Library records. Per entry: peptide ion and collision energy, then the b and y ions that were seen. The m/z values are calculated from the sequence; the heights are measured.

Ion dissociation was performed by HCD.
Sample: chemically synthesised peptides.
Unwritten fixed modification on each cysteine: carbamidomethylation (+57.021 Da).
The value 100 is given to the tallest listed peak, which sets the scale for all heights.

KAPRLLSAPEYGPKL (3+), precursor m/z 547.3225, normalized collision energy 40
132.102	13	y1
200.139	13	b2
260.197	57	y2
340.234	9	b6(2+)
357.250	100	y3
383.750	9	b7(2+)
402.219	30	y7(2+)
414.271	100	y4
419.269	17	b8(2+)
453.293	9	b4
467.795	17	b9(2+)
532.317	39	b10(2+)
566.377	9	b5
577.334	96	y5
679.461	13	b6
706.377	26	y6
720.914	70	y13(2+)
756.433	52	y14(2+)
766.493	13	b7
803.430	70	y7
837.531	57	b8
874.467	9	y8
961.499	17	y9
1063.626	22	b10

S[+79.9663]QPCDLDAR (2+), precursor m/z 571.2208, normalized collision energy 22
175.119	2	y1
246.156	14	y2
296.064	16	b2
361.183	4	y3
423.692	100	y7(2+)
474.267	3	y4
589.294	4	y5
749.325	8	y6
846.377	100	y7

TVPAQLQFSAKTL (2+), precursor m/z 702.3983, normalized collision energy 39
132.102	32	y1
201.123	79	b2
233.150	100	y2
361.245	79	y3
432.282	21	y4
519.314	32	y5
666.382	32	y6
794.441	16	y7
907.525	21	y8
1035.583	11	y9
1106.620	16	y10
1203.673	21	y11

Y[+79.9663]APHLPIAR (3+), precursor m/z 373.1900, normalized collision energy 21
175.119	4	y1
228.650	15	y4(2+)
246.156	10	y2
315.074	4	b2
353.722	19	y6(2+)
359.240	10	y3
402.248	100	y7(2+)
437.767	15	y8(2+)
456.293	36	y4
549.186	10	b4
569.377	15	y5
662.270	12	b5
706.436	2	y6

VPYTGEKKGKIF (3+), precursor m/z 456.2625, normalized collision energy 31
166.086	16	y1
197.128	8	b2
279.170	10	y2
296.694	3	y5(2+)
360.742	14	y6(2+)
453.774	6	y8(2+)
464.287	6	y4
504.298	38	y9(2+)
585.830	63	y10(2+)
592.382	8	y5
634.356	100	y11(2+)
720.477	3	y6
906.541	6	y8
1007.588	10	y9
1170.652	2	y10

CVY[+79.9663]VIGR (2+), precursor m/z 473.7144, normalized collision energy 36
175.119	25	y1
232.140	40	y2
260.106	13	b2
345.224	29	y3
393.699	1	y6(2+)
444.293	30	y4
503.136	12	b3
687.323	100	y5
786.391	18	y6

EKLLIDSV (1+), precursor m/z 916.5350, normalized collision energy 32
205.118	6	y2
258.145	43	b2
320.145	8	y3
371.229	100	b3
433.229	6	y4
484.313	71	b4
546.313	7	y5
597.397	30	b5
659.397	4	y6
712.424	19	b6
787.492	3	y7
799.456	11	b7

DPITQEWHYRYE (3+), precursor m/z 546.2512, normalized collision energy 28
148.060	14	y1
213.087	20	b2
311.124	2	y2
326.171	9	b3
384.177	6	y5(2+)
427.219	4	b4
467.225	5	y3
477.217	13	y6(2+)
541.738	11	y7(2+)
605.767	15	y8(2+)
630.288	16	y4
656.291	100	y9(2+)
712.833	53	y10(2+)
761.360	4	y11(2+)
767.347	13	y5
953.426	7	y6
1082.469	6	y7

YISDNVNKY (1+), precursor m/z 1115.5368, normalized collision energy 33
277.155	59	b2
310.176	51	y2
364.187	22	b3
424.219	98	y3
479.214	33	b4
523.287	30	y4
593.257	79	b5
637.330	53	y5
692.325	100	b6
752.357	17	y6
806.368	18	b7
839.389	57	y7
934.463	8	b8